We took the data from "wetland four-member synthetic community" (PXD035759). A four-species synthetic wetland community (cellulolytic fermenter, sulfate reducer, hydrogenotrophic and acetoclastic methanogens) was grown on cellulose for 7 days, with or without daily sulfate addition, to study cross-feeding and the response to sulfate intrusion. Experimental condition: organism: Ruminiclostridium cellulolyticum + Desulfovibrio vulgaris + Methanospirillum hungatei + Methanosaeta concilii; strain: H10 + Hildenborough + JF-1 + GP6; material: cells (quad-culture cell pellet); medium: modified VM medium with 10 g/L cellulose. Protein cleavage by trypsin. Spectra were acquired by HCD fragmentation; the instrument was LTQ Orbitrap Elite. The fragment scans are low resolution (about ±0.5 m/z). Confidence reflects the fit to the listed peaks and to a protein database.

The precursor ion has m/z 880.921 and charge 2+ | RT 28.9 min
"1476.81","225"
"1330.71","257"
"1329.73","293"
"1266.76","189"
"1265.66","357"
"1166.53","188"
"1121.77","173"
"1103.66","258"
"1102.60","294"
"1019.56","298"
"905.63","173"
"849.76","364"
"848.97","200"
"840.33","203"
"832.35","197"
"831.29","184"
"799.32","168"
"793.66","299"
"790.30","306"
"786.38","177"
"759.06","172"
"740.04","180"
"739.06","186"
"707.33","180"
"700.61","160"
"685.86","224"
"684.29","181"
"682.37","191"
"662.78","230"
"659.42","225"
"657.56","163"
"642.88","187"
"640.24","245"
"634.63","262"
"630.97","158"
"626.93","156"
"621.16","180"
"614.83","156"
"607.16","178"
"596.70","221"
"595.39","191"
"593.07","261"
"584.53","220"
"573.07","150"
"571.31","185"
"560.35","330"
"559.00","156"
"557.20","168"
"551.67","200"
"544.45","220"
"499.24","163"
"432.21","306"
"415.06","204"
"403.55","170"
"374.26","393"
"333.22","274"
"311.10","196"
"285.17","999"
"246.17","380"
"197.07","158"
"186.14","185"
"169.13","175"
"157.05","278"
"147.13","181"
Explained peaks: y1 +K 147.13 | y2 +V 246.17 | y3 +K 374.26 | y5 +AV 544.45 | y6 +D 659.42 | y7 +M 790.30 | y9 +DN 1019.56 | y10 +M[Oxidation] 1166.53 | y11 +Y 1329.73 | y12 +F 1476.81 | y12++ 739.06 | b2 +VG 157.05 | b3 +Q 285.17 | b4 +F 432.21 | b5 +Y 595.39 | b7-NH3 840.33 | y11 13C 1330.71
Rank 1: VGQFYM[Oxidation]DNMDAVKVK (95%)
Chemical formula: C77H121N19O24S2
Monoisotopic mass: 1759.8273 Da
Cleavages seen: 11 of 14
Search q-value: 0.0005
Protein: Extracellular solute-binding protein family 1 (Ccel_2112, B8I424)
Protein's organism: Ruminiclostridium cellulolyticum
Neutral mass: 1759.827 Da
Order taken from the database: V1-G2, D7-N8, A11-V12